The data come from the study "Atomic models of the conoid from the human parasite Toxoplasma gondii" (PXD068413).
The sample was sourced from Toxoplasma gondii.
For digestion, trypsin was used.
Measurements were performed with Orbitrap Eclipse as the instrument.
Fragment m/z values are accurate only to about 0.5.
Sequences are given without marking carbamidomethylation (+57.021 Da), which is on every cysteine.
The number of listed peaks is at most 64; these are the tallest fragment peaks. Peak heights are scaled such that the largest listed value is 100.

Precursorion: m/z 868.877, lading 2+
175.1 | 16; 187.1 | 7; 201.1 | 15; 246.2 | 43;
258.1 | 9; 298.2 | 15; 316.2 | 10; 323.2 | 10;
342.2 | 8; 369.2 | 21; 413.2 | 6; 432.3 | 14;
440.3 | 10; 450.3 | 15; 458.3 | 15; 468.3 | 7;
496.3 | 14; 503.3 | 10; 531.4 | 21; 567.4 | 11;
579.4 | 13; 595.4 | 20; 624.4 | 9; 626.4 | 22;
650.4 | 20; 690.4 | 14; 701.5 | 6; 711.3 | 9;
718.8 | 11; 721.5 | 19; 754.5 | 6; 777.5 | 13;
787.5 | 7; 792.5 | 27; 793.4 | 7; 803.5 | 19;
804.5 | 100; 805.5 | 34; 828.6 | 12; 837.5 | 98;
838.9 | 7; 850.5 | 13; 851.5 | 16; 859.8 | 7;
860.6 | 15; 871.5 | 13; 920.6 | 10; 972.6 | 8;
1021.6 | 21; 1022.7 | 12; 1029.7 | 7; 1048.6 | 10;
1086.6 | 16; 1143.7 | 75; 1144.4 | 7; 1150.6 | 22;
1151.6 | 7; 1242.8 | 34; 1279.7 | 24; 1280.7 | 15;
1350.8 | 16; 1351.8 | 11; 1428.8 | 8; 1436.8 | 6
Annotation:
804.5,y16^2
792.5,y8
1279.7,y12
1150.6,y11
1021.6,y10
369.2,b4-18
650.4,y6
721.5,y7
1350.8,y13
298.2,b3-18
1280.7,y12 13C
450.3,y4
458.3,b5
432.3,y4-18
579.4,y5
1022.7,y10 13C
1351.8,y13 13C
316.2,b3
440.3,b5-18
920.6,y9
1151.6,y11 13C
187.1,b2
793.4,y8 13C
Possible identities:
1) EGEAAEETQAAAESSEK (prob. 99%)
Chemical formula: C68H109N19O34; Bond coverage: 13 of 16; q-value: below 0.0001; From protein: SRP40, C-terminal domain-containing protein (TGME49_209860, S8FER8); Location: 242-258; Observed mass: 1735.739 Da